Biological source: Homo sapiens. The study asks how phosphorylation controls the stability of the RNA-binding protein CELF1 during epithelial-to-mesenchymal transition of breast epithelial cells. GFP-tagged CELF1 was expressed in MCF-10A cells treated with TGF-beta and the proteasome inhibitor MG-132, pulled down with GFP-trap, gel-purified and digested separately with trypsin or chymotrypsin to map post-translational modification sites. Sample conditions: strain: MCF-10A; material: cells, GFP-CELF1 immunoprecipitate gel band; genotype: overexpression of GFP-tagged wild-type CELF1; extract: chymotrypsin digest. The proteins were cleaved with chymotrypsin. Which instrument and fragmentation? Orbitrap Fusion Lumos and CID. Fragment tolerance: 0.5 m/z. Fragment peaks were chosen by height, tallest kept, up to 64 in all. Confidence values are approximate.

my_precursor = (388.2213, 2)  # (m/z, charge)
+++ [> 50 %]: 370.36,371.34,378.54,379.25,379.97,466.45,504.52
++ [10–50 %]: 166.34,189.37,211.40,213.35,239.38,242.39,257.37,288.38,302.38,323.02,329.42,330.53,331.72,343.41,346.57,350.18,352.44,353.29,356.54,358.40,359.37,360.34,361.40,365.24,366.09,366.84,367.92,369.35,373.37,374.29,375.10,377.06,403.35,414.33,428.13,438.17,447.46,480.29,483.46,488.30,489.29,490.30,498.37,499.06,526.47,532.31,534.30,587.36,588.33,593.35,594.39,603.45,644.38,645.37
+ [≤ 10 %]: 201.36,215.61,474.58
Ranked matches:
* KLMDVGL (confidence 95%)
Modified residues: none
Formula: C34H62N8O10S
Monoisotopic mass: 774.4310 Da
Precursor error: -3.8 ppm
Protein: Stress-induced-phosphoprotein 1 (STIP1, P31948)
Location: 533-539
Measured neutral mass: 774.428 Da
Specificity: one end was not made by the enzyme
Order not shown by the fragments: K1-L2
Peak identities:
| m/z | ion |
|---|---|
| 189.37 | y2 |
| 288.38 | y3 |
| 403.35 | y4 |
| 534.30 | y5 |
| 242.39 | b2 |
| 373.37 | b3 |
| 488.30 | b4 |
| 587.36 | b5 |
| 644.38 | b6 |
| 379.25 | precursor-18^2+ |
| 374.29 | b3 13C |
| 588.33 | b5 13C |
| 645.37 | b6 13C |